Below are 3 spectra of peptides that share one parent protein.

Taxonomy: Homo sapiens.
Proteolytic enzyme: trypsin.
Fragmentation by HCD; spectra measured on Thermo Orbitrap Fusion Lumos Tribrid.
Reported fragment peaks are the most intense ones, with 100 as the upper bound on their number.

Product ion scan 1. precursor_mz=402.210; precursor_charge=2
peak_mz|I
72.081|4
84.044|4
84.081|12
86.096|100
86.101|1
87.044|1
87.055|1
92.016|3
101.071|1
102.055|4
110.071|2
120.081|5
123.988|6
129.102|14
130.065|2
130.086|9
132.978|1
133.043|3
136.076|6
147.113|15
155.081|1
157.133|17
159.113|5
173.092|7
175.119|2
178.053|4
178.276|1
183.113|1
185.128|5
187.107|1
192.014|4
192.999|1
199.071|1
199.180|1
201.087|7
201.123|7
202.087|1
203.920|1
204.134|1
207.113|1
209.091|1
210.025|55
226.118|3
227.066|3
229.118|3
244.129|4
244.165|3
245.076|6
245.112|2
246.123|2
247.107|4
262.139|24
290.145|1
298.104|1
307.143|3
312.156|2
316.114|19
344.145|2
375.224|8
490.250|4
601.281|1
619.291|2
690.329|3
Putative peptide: LAEDIDK (confidence 0.99)
Identified fragments:
imm E-18: 84.044
imm K-17: 84.081
imm L/I: 86.096
imm E: 102.055
y1-18: 129.102
y1-17: 130.086
y1: 147.113
a2: 157.133
int. AE-28: 173.092
b2: 185.128
int. AE: 201.087
int. DI-28: 201.123
int. ED-18: 227.066
int. DI: 229.118
y2-18: 244.129
int. ED: 245.076
y2-17: 245.112
y2: 262.139
int. AED-18: 298.104
int. AED: 316.114
int. DID: 344.145
y3: 375.224
y4: 490.250
y5-18: 601.281
y5: 619.291
y6: 690.329

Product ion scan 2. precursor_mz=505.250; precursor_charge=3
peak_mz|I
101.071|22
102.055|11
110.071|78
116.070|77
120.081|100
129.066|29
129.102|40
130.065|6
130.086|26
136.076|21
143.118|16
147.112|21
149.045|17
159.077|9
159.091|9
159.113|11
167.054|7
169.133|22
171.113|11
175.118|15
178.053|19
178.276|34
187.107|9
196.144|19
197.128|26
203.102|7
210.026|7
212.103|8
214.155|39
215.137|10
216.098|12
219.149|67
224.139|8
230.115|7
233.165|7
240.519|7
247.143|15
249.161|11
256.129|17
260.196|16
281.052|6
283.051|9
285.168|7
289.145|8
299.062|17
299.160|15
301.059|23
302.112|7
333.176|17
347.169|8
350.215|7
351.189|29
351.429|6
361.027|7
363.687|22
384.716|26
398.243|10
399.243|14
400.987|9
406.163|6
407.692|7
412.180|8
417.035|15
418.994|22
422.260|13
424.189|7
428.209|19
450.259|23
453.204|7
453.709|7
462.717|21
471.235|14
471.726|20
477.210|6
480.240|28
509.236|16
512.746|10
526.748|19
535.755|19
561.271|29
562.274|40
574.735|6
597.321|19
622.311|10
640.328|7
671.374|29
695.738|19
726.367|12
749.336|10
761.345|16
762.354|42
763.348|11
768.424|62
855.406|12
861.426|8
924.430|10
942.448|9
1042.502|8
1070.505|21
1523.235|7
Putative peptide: RGHVFEESQVAGTP (confidence 0.99)
Identified fragments:
imm Q: 101.071
imm E: 102.055
imm H: 110.071
y1: 116.070
imm F: 120.081
int. AGT-18: 212.103
int. AGT: 230.115
y3-18: 256.129
b3-18: 333.176
b3: 351.189
b6^2: 363.687
int. FEE: 406.163
a4: 422.260
b7^2: 428.209
b4: 450.259
b8-18^2: 462.717
b8^2: 471.726
b9-18^2: 526.748
b9^2: 535.755
b5: 597.321
b6: 726.367
b7: 855.406
b8-18: 924.430
b8: 942.448
a9: 1042.502
b9: 1070.505

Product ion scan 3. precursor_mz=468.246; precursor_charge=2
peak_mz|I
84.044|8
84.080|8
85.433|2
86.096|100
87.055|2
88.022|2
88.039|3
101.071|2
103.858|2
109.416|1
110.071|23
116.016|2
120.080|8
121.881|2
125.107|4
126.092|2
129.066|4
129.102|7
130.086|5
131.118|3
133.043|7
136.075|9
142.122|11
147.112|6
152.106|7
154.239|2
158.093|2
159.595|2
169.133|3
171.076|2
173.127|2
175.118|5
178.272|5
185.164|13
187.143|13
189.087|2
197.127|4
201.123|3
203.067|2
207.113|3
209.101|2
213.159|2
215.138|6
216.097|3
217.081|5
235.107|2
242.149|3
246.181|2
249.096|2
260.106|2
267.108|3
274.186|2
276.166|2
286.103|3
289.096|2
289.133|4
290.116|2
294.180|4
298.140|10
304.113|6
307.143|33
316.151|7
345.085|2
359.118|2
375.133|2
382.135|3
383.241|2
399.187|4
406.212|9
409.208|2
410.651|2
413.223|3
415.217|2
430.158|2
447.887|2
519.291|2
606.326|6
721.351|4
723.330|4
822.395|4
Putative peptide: LTDSLVC[Carbamidomethyl]K (confidence 0.99)
Identified fragments:
imm K-17: 84.080
imm L/I: 86.096
imm D: 88.039
y1-18: 129.102
y1-17: 130.086
imm C(cam): 133.043
y1: 147.112
int. SL-28: 173.127
int. LV-28: 185.164
a2: 187.143
int. TD-28: 189.087
b2-18: 197.127
int. SL: 201.123
int. DS: 203.067
int. LV: 213.159
b2: 215.138
int. TD: 217.081
int. VC[Carbamidomethyl]: 260.106
int. TDS-18: 286.103
y2-18: 289.133
y2-17: 290.116
int. DSL-18: 298.140
int. TDS: 304.113
y2: 307.143
int. DSL: 316.151
b4-18: 399.187
y3: 406.212
int. DSLV: 415.217
y4: 519.291
y5: 606.326
y6: 721.351
y7: 822.395

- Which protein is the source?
  Elongation factor 2 (EEF2, P13639).

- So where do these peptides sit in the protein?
  LTDSLVCK (35-42), LAEDIDK (613-619), RGHVFEESQVAGTP (767-780).

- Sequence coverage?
  29/858 residues (3%).